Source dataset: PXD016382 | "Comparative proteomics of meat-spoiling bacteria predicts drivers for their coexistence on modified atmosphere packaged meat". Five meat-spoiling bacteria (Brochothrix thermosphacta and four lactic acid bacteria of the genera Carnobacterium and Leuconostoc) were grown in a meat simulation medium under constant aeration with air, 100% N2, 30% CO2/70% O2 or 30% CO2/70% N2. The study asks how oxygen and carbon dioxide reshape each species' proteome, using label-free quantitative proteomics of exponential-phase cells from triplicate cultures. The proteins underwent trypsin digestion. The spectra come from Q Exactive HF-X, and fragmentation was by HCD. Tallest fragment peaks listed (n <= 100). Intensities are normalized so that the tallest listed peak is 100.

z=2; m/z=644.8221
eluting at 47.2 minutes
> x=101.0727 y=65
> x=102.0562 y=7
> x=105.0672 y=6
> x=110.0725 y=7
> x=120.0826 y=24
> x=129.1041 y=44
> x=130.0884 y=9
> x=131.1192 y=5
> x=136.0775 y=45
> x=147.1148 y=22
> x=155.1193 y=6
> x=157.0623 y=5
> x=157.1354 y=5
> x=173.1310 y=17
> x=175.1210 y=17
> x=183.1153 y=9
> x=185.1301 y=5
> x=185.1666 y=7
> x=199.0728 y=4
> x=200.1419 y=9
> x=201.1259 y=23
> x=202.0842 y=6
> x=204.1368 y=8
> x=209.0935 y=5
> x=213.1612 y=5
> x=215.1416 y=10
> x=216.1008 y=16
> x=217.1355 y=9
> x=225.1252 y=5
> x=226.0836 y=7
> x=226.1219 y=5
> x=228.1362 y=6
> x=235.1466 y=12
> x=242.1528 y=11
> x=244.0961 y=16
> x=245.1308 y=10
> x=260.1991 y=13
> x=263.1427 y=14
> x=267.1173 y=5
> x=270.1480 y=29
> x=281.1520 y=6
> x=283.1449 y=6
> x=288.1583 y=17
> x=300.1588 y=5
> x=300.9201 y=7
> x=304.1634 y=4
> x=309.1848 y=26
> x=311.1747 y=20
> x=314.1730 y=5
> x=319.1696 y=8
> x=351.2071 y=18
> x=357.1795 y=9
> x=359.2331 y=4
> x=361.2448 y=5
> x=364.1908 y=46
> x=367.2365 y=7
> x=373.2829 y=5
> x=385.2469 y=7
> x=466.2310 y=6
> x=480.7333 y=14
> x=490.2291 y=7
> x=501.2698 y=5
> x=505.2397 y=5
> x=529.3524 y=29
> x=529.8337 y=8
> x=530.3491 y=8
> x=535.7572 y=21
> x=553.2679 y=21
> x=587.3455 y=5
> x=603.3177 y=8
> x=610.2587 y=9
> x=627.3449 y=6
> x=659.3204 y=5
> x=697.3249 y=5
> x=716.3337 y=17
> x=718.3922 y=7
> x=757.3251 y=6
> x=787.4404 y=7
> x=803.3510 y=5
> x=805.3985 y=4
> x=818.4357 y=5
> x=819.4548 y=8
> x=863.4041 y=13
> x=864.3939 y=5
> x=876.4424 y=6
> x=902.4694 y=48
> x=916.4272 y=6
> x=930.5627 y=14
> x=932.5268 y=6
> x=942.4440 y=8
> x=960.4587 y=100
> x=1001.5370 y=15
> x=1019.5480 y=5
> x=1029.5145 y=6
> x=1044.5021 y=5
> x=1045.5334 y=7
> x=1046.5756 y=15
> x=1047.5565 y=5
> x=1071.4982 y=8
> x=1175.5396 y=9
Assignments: 147.1148 (y1 +K), 204.1368 (y2 +G), 351.2071 (y3 +F), 466.2310 (y4 +D), 553.2679 (y5 +S), 716.3337 (y6 +Y), 863.4041 (y7 +F), 960.4587 (y8 +P), 480.7333 (y8^2), 201.1259 (b2 +IS), 129.1041 (y1-18), 130.0884 (y1-17), 942.4440 (y8-18), 1071.4982 (y9-17), 535.7572 (y9-18^2), 183.1153 (b2-18), 311.1747 (b3-18), 805.3985 (b7-18), 173.1310 (a2), 610.2587 (internal PFYSD), 757.3251 (internal PFYSDF), 101.0727 (immonium Q), 120.0826 (immonium F), 136.0775 (immonium Y)
What it could be:
* ISQPFYSDFGK, high
PTMs: none; Monoisotopic mass: 1287.6136 Da; Mass error: +12.5 ppm; Matched intensity: 43%; Bond coverage: 9 of 10; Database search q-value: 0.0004; Neutral mass: 1287.630 Da; Order not shown by the fragments: I1-S2